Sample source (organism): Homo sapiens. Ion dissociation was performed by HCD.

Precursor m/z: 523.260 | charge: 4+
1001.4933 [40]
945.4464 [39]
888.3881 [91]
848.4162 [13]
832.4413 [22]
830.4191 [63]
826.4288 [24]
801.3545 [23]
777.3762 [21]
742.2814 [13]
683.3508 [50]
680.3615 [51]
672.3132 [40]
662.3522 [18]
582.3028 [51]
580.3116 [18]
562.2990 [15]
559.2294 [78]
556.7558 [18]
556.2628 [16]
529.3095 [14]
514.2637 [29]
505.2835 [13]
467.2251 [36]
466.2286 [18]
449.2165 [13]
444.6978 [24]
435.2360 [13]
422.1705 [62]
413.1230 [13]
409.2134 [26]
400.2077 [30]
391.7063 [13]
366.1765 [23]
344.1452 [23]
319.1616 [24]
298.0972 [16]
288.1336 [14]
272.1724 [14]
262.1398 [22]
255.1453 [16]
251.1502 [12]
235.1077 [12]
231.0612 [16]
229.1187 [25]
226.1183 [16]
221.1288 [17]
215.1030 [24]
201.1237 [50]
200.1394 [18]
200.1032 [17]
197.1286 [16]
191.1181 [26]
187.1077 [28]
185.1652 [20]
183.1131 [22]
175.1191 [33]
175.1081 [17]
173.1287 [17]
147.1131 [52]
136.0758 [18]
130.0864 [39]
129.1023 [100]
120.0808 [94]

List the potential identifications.
LDDLKGTFAQLSELHC(cam)DK
P(correct): 0.99

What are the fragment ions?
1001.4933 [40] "n/a"
945.4464 [39] "n/a"
888.3881 [91] "y7"
848.4162 [13] "n/a"
832.4413 [22] "n/a"
830.4191 [63] "n/a"
826.4288 [24] "n/a"
801.3545 [23] "y6"
777.3762 [21] "n/a"
742.2814 [13] "n/a"
683.3508 [50] "n/a"
680.3615 [51] "n/a"
672.3132 [40] "y5"
662.3522 [18] "n/a"
582.3028 [51] "n/a"
580.3116 [18] "n/a"
562.2990 [15] "n/a"
559.2294 [78] "y4"
556.7558 [18] "y9-NH3++"
556.2628 [16] "y9-H2O++"
529.3095 [14] "n/a"
514.2637 [29] "n/a"
505.2835 [13] "n/a"
467.2251 [36] "int SELH"
466.2286 [18] "n/a"
449.2165 [13] "n/a"
444.6978 [24] "y7++"
435.2360 [13] "n/a"
422.1705 [62] "y3"
413.1230 [13] "int HC(cam)D"
409.2134 [26] "n/a"
400.2077 [30] "n/a"
391.7063 [13] "n/a"
366.1765 [23] "n/a"
344.1452 [23] "b3"
319.1616 [24] "n/a"
298.0972 [16] "n/a"
288.1336 [14] "n/a"
272.1724 [14] "n/a"
262.1398 [22] "y2"
255.1453 [16] "n/a"
251.1502 [12] "n/a"
235.1077 [12] "n/a"
231.0612 [16] "n/a"
229.1187 [25] "b2"
226.1183 [16] "n/a"
221.1288 [17] "n/a"
215.1030 [24] "n/a"
201.1237 [50] "a2"
200.1394 [18] "n/a"
200.1032 [17] "n/a"
197.1286 [16] "n/a"
191.1181 [26] "n/a"
187.1077 [28] "n/a"
185.1652 [20] "n/a"
183.1131 [22] "n/a"
175.1191 [33] "n/a"
175.1081 [17] "n/a"
173.1287 [17] "n/a"
147.1131 [52] "y1"
136.0758 [18] "n/a"
130.0864 [39] "y1-NH3"
129.1023 [100] "y1-H2O"
120.0808 [94] "imm F"

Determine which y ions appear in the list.
y1, y2, y3, y4, y5, y6 and y7.

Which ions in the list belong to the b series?
b2 and b3.

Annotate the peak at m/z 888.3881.
m/z 888.3881: y7, the last 7 residues (SELHCDK), charge 1+.

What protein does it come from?
Hemoglobin subunit gamma-2 (HBG2, P69892), residues 79 to 96; the same sequence is also encoded elsewhere (other genes: 1).